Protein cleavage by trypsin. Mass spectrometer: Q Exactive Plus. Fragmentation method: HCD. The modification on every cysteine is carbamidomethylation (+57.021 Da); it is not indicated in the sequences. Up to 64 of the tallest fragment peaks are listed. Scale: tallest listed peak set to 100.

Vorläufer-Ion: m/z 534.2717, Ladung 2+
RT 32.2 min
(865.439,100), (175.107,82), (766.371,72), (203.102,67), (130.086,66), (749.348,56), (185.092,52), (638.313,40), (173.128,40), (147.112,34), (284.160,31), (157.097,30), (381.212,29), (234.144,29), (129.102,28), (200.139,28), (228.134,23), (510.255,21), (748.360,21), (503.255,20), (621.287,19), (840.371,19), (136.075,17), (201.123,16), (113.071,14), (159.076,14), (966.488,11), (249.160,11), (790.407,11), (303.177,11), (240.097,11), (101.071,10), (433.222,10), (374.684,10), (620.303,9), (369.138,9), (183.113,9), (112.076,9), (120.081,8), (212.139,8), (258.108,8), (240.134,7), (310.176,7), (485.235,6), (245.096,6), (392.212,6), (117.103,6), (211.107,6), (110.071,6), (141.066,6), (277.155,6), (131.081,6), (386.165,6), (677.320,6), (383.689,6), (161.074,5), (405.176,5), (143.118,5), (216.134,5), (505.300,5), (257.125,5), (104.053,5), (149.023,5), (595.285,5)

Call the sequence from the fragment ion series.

Since the precursor at m/z 534.2717 has charge 2+, its neutral mass is 1066.529 Da.

With water plus a proton (19.018) as the starting point, the y ladder from the C-terminus reads:
y1 147.112: +128.094 = K
y2 234.144: +87.032 = S
y3 381.212: +147.068 = F
y4 510.255: +129.043 = E
y5 638.313: +128.058 = Q
y6 766.371: +128.058 = Q
y7 865.439: +99.068 = V
y8 966.488: +101.049 = T
Delta (MH+ - last y): 101.05 = T

Matched peptide: TTVQQEFSK. Calculated mass: 1066.529 Da.

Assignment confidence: almost certain, 99%
What each peak is:
* 101.07 = imm(Q)
* 120.08 = imm(F)
* 129.10 = y1-H2O
* 130.09 = y1-NH3
* 147.11 = y1
* 173.13 = int. TV-CO
* 175.11 = a2
* 183.11 = int. TV-H2O
* 185.09 = b2-H2O
* 200.14 = int. VQ-CO
* 201.12 = int. TV
* 203.10 = b2
* 216.13 = y2-H2O
* 228.13 = int. VQ
* 234.14 = y2
* 240.10 = int. QE-H2O
* 257.13 = int. QQ
* 258.11 = int. QE
* 284.16 = b3-H2O
* 374.68 = y6-H2O^2
* 381.21 = y3
* 383.69 = y6^2
* 386.17 = int. QQE
* 405.18 = int. QEF
* 433.22 = y7^2
* 485.24 = int. VQQE
* 510.26 = y4
* 620.30 = y5-H2O
* 621.29 = y5-NH3
* 638.31 = y5
* 748.36 = y6-H2O
* 749.35 = y6-NH3
* 766.37 = y6
* 865.44 = y7
* 966.49 = y8